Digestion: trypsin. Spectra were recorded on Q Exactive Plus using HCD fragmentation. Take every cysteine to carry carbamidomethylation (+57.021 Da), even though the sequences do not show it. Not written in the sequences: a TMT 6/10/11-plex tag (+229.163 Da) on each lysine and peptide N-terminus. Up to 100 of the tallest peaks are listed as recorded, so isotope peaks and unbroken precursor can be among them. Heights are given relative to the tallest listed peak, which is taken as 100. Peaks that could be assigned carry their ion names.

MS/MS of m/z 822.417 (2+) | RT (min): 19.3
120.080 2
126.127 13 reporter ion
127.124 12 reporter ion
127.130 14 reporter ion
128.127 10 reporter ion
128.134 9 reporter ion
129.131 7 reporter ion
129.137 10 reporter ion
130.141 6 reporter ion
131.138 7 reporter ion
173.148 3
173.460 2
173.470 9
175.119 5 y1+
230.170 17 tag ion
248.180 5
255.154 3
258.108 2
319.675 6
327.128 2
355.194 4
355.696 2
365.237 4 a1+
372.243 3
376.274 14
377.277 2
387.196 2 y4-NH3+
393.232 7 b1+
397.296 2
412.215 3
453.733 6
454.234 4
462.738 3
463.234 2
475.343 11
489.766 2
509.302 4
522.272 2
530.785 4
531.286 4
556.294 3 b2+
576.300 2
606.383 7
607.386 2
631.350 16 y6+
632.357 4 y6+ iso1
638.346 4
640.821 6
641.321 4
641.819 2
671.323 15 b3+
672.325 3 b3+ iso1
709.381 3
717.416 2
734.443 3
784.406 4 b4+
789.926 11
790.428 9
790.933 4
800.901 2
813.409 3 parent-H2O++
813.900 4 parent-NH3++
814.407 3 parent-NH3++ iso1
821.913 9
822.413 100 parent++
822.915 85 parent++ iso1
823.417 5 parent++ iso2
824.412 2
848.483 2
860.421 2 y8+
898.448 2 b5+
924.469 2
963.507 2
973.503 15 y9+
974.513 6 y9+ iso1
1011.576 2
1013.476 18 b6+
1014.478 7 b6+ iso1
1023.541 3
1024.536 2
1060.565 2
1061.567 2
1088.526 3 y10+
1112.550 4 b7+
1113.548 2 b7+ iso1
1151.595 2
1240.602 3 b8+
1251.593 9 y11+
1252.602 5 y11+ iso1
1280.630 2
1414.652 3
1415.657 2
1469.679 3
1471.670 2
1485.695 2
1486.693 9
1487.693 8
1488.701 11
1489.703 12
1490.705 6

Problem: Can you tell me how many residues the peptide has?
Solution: 12 residues.

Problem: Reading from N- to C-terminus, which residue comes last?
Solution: Arginine, i.e. R.

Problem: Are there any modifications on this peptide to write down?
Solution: No, none to report.

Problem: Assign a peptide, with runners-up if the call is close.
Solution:
1. YYDLNDVQGTAR | 0.99

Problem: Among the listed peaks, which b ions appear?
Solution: b1, b2, b3, b4, b5, b6, b7 and b8.

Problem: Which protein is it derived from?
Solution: Mannan polymerase II complex ANP1 subunit-like protein (CTHT_0033960, G0S628, Chaetomium thermophilum), residues 227 to 238.